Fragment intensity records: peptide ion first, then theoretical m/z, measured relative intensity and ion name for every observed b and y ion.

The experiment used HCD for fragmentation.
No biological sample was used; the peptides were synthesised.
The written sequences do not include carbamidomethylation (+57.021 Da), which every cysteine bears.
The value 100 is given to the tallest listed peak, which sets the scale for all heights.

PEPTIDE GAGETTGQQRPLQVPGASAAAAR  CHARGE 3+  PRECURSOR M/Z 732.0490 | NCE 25
129.066	3	b2
186.087	4	b3
315.130	9	b4
386.209	52	y9^2
416.178	6	b5
435.743	3	y10^2
517.225	4	b6
546.299	3	y6
598.805	5	b12^2
604.841	4	y13^2
662.834	20	b13^2
674.358	8	y8
682.891	9	y14^2
702.305	2	b8
712.368	33	b14^2
746.921	8	y15^2
771.411	100	y9
810.950	6	y16^2
830.364	2	b9
839.461	34	y17^2
870.479	7	y10
889.985	36	y18^2
940.508	39	y19^2
986.465	5	b10
1033.541	5	y21^2
1423.729	11	b14

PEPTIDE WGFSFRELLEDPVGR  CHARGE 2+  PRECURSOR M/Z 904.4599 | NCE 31
175.119	5	y1
232.140	2	y2
244.108	1	b2
391.176	1	b3
428.262	100	y4
543.289	5	y5
672.331	2	y6
690.833	1	b11^2
781.378	1	b6
782.910	1	y13^2
785.415	1	y7
898.499	2	y8
910.421	1	b7
1027.542	2	y9
1136.589	1	b9
1265.631	4	b10
1380.658	57	b11
1633.801	1	b14

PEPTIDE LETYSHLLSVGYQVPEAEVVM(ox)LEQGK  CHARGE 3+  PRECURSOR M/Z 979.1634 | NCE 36
147.113	6	y1
204.134	18	y2
243.134	40	b2
332.193	34	y3
461.235	29	y4
574.320	32	y5
600.817	6	b11^2
673.337	8	y12^2
721.355	37	y6
731.336	52	b6
820.423	42	y7
844.420	100	b7
919.492	22	y8
957.504	80	b8
1044.536	35	b9
1048.534	14	y9
1119.571	32	y10
1143.604	20	b10
1200.626	79	b11
1248.614	7	y11
1345.667	72	y12
1363.689	27	b12
1491.748	18	b13

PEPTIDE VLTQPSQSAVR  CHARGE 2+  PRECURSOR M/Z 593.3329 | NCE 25
175.119	2	y1
213.160	22	b2
274.187	1	y2
314.207	8	b3
324.177	1	y6^2
345.224	1	y3
372.704	8	y7^2
432.257	2	y4
436.733	4	y8^2
442.266	7	b4
487.257	14	y9^2
539.319	1	b5
543.799	3	y10^2
560.315	1	y5
626.351	1	b6
647.347	3	y6
744.400	100	y7
754.409	1	b7
841.441	1	b8
872.458	10	y8
912.479	1	b9
973.506	20	y9
1011.547	1	b10
1086.590	1	y10